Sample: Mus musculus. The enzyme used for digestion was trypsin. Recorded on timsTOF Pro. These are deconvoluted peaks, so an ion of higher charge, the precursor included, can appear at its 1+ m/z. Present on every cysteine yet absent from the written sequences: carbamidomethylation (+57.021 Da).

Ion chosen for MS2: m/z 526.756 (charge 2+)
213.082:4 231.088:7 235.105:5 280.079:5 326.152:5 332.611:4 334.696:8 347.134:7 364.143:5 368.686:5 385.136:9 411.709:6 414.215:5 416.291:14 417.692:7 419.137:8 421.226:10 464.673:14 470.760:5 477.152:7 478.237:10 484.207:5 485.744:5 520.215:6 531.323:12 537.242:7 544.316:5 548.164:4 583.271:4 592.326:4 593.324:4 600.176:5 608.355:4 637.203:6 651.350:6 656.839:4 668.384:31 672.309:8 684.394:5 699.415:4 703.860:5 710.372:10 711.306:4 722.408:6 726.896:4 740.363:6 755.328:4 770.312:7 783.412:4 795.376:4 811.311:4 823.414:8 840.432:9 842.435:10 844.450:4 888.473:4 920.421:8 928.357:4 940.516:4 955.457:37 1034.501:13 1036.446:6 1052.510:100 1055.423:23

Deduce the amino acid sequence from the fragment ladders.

Precursor m/z 526.756, charge 2+, neutral mass 1051.497 Da.

Reading the y ions from the C-terminus, with water plus a proton (19.018) as the start:
y(n) 416.291: +397.273 = a stretch that the mass alone does not identify
y(n) 531.323: +115.032 = D
y(n) 668.384: +137.061 = H
y(n) 783.412: +115.028 = D
y(n) 840.432: +57.020 = G
y(n) 955.457: +115.025 = D
From the final y ion to the whole peptide (MH+): 97.05 = P

That gives PDGDHD[gap 397.273]; these steps do not settle the rest.

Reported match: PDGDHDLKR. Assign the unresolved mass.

397.273 = LKR (calculated 397.280)
Its calculated mass is 1051.505 Da, and the precursor gives 1051.497.

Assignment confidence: 99%
Fragment matches:
* 334.696 = y5++
* 385.136 = b4
* 411.709 = y7-H2O++
* 416.291 = y3
* 478.237 = y8++
* 531.323 = y4
* 651.350 = y5-NH3
* 668.384 = y5
* 783.412 = y6
* 823.414 = y7-NH3
* 840.432 = y7
* 955.457 = y8
* 1052.510 = precursor